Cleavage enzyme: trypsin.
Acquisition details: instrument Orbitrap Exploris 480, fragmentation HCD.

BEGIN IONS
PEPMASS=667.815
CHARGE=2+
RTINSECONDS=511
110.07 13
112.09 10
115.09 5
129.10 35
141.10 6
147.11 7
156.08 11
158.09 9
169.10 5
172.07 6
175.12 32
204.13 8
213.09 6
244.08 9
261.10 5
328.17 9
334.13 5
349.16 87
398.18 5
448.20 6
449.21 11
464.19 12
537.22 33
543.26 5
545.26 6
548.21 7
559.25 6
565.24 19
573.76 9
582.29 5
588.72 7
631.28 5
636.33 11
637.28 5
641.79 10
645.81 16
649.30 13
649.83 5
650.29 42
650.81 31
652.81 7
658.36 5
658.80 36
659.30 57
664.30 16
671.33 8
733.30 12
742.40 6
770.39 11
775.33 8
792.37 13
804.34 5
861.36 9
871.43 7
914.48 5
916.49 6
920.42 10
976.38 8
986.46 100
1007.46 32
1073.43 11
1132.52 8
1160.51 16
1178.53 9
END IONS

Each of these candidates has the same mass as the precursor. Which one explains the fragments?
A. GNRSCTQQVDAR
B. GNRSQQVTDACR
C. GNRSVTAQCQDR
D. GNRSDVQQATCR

It's B: GNRSQQVTDACR. Matched b and y ions by option: 7 for A, 17 for B, 7 for C and 7 for D.

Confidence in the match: 99%
Fragment annotation: 112.09 is immonium R-17; 158.09 is y1-17; 172.07 is b2; 175.12 is y1; 261.10 is y2-17; 328.17 is b3; 349.16 is y3; 398.18 is b4-17; 464.19 is y4; 543.26 is b5; 548.21 is y5-17; 565.24 is y5; 573.76 is y10-17^2; 582.29 is y10^2; 658.80 is p-18^2; 659.30 is p-17^2; 664.30 is y6; 671.33 is b6; 742.40 is a7; 770.39 is b7; 792.37 is y7; 871.43 is b8; 920.42 is y8; 986.46 is b9; 1007.46 is y9; 1160.51 is b11